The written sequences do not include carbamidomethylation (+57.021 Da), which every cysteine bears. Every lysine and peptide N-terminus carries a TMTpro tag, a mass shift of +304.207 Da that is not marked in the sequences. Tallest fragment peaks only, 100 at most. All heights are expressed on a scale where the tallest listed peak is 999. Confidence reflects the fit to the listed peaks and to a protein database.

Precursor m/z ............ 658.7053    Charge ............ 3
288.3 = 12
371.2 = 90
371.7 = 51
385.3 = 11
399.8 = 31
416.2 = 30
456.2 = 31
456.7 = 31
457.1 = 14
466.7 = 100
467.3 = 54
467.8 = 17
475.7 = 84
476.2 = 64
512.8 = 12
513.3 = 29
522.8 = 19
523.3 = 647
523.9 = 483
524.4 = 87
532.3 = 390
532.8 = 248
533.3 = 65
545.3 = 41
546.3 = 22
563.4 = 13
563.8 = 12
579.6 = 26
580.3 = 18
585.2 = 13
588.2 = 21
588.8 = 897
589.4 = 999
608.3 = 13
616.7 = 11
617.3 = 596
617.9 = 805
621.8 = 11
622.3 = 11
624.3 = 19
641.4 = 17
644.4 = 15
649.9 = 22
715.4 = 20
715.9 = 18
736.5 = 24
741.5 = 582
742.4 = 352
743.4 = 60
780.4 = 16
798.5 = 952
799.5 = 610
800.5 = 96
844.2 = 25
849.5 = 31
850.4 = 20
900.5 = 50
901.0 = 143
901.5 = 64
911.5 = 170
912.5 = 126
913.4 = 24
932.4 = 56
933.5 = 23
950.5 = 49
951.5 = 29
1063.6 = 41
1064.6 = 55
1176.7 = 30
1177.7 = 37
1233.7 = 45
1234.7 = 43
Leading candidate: GVCDLTLLGPVEQIR
Confidence in the match: 0.99
PTMs: only the fixed ones
Chemical formula: C80[13C]7H149N21[15N]2O26S
Species: Streptomyces formicae
Precursor neutral mass: 1973.094 Da
Order not shown by the fragments: G1-D4, P10-V11
Explained peaks:
| m/z | ion |
|---|---|
| 371.2 | y6^2+ |
| 399.8 | y7^2+ |
| 416.2 | y3 |
| 456.2 | y8^2+ |
| 475.7 | b6^2+ |
| 523.3 | b7-18^2+ |
| 532.3 | b7^2+ |
| 545.3 | y4 |
| 588.8 | b8^2+ |
| 617.3 | b9^2+ |
| 736.5 | b4 |
| 741.5 | y6 |
| 742.4 | y6 isotope |
| 798.5 | y7 |
| 799.5 | y7 isotope |
| 844.2 | b13^2+ |
| 849.5 | b5 |
| 850.4 | b5 isotope |
| 901.0 | b14^2+ |
| 911.5 | y8 |
| 912.5 | y8 isotope |
| 932.4 | b6-18 |
| 933.5 | b6-18 isotope |
| 950.5 | b6 |
| 951.5 | b6 isotope |
| 1063.6 | b7 |
| 1176.7 | b8 |
| 1233.7 | b9 |
| 1234.7 | b9 isotope |

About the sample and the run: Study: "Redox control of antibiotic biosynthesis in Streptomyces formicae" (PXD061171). Sampled organism(s): Streptomyces formicae. The sample: material: whole-cell biomass; medium: SFM agar; time: 5 days growth. Protease: trypsin. For these measurements the instrument was Orbitrap Eclipse and fragmentation was done by CID. MS2 resolution: low (0.5 m/z tolerance).